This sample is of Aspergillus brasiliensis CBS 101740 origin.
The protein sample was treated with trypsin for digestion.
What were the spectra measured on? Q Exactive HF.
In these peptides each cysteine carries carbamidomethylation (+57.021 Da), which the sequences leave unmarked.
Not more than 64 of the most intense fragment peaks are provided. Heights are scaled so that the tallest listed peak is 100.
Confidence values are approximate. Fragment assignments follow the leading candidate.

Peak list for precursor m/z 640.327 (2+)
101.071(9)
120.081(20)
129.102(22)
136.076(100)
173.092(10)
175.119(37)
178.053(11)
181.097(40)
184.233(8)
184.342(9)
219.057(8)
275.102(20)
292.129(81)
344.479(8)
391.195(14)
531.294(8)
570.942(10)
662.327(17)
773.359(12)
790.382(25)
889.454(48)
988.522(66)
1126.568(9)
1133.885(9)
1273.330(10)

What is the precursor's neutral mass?
Using (m/z − 1.00728) × 2, the mass is 1278.639 Da.

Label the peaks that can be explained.
175.119 y1 | 662.327 y5 | 790.382 y6 | 889.454 y7 | 988.522 y8 | 292.129 b2 | 391.195 b3 | 773.359 y6-NH3 | 275.102 b2-NH3 | 101.071 imm. Q | 136.076 imm. Y

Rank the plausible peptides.
1. YQVVQMLQDR 99%